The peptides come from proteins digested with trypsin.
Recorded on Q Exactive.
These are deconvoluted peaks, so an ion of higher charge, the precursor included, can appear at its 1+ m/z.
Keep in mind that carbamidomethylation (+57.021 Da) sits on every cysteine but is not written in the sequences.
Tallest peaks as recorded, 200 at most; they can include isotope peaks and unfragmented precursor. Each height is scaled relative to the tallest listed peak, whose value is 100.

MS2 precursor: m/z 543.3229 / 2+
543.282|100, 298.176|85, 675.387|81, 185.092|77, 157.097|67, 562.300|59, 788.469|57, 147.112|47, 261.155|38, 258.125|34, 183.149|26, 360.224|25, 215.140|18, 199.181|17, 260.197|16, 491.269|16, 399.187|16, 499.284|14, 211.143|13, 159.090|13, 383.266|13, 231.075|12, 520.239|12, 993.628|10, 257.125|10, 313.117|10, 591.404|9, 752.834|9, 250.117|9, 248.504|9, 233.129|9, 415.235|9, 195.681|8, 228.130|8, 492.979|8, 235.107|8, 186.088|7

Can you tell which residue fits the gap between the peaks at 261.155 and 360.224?
Between the peaks lies a gap of 99.069, matching valine (V), for which the residue mass is 99.068.

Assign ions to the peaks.
147.112 -> y1, 261.155 -> y2, 360.224 -> y3, 562.300 -> y5, 675.387 -> y6, 788.469 -> y7, 185.092 -> b2, 298.176 -> b3, 157.097 -> a2, 183.149 -> int. PL-CO, 211.143 -> int. PL, 415.235 -> int. IAMV

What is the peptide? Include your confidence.
SPLIIAMVNK (prob. 99%)

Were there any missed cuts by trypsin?
None were missed.

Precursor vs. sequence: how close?
-0.2 ppm, based on a calculated m/z of 543.3230.

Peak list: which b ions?
b2 and b3.